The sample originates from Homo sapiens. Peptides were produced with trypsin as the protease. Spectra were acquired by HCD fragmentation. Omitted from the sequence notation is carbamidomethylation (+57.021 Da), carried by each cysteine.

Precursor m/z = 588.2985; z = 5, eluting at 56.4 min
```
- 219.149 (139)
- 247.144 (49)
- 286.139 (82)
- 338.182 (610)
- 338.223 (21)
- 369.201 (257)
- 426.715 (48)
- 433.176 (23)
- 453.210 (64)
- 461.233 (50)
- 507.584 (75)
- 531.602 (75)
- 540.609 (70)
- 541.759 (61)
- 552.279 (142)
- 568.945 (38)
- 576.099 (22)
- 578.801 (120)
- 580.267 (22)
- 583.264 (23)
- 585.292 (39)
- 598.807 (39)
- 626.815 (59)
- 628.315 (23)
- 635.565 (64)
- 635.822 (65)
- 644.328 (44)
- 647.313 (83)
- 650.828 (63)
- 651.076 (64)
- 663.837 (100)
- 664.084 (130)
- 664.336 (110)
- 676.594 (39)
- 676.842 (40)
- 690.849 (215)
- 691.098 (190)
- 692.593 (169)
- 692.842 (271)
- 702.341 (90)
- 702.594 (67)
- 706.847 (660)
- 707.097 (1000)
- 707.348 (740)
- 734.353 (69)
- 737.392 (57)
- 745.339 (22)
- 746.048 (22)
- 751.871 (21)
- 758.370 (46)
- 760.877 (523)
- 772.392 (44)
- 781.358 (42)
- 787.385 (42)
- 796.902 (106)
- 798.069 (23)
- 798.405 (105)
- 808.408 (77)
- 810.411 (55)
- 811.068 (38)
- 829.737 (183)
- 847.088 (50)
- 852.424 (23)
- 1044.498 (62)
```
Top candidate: LGDIM[Oxidation]GVKKEEEPDKAVTEDGKVDYR
Reliability: 0.99
Molecular formula: C125H205N33O46S
Theoretical neutral mass: 2936.4437 Da
Explained intensity: 27%
Organism: Homo sapiens
Interpreted peaks:
338.182: y2 +YR
453.210: y3 +D
552.279: y4 +V
737.392: y6 +GK
369.201: y6^2+
852.424: y7 +D
426.715: y7^2+
541.759: y9^2+ +TE
626.815: y11^2+ +AV
690.849: y12^2+ +K
796.902: y14^2+ +PD
531.602: y14^3+
746.048: y19^3+
798.069: y21^3+ +GV
847.088: y22^3+ +M[Oxidation]
286.139: b3 +LGD
702.341: b7
734.353: b20^3+
664.336: b12-H2O^2+
433.176: internal GDIM[Oxidation]